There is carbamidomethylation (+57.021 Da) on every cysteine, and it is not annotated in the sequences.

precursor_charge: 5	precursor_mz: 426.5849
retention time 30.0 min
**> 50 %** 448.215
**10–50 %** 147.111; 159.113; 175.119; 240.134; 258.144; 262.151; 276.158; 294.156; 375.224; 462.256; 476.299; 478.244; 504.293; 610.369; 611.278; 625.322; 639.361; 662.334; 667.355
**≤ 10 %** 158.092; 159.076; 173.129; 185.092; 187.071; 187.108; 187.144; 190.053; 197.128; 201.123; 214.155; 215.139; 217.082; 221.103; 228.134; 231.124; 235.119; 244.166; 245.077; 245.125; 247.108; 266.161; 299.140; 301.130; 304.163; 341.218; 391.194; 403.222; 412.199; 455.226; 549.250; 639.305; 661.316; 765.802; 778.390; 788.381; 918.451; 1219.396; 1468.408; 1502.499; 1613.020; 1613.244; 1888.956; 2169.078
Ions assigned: 147.111 (y1), 258.144 (y2-H2O), 266.161 (b2), 276.158 (y2), 304.163 (y5-H2O++), 375.224 (y3), 403.222 (b3), 462.256 (y4), 625.322 (y5), 788.381 (y6)
Rank 1: KHHMM[Oxidation]GETDEEYYSVEK
ID confidence: toss-up, 55%
Close rivals: KHHM[Oxidation]MGETDEEYYSVEK (toss-up, 45%)
Too few site-determining ions to place the modification firmly.
Apparently also in the isolation window: GVHPIYYGESR, 3+, precursor 426.55. Ions: 175.119 (y1), 262.151 (y2), 294.156 (b3), 391.194 (y3), 448.215 (y4), 504.293 (b5), 611.278 (y5), 667.355 (b6)

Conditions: The origin of the sample is Schistosoma mansoni. Sample details: material: esophageal fragment; time: adult, 45 days after mouse infection. The peptides result from digestion with trypsin.